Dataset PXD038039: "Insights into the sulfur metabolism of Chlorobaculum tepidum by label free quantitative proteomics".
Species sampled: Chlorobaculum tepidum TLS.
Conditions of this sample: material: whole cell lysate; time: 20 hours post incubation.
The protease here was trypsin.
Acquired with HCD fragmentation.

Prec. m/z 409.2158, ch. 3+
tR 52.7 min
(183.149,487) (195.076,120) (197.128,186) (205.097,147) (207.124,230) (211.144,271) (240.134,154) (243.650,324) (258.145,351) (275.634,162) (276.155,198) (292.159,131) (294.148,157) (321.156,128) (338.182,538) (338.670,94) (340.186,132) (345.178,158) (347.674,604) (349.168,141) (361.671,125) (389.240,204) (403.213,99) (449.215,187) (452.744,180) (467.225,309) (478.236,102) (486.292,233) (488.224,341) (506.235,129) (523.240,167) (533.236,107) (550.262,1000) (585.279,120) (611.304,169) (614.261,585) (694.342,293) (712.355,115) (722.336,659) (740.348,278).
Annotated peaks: 276.16 (y2); 389.24 (y3); 486.29 (y4); 243.65 (y4++); 506.24 (b4); 740.35 (b6); 258.15 (y2-H2O); 488.22 (b4-H2O); 585.28 (b5-H2O); 722.34 (b6-H2O); 361.67 (b6-H2O++); 712.36 (a6); 403.21 (parent-H2O+++); 340.19 (internal-PLE)
Candidate peptides:
* EGYRPHPLEK [probable]
PTMs: none | Formula: C55H84N16O16 | Theoretical neutral mass: 1224.6251 Da | Mass error: +0.4 ppm | Bonds covered: 4 of 9 | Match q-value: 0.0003 | From protein: Phosphoenolpyruvate carboxylase (ppc, Q8KBZ2) | Organism: Chlorobaculum tepidum | Observed mass: 1224.626 Da | Order not fixed by the main ion series: E1-R4, P5-H6, E9-K10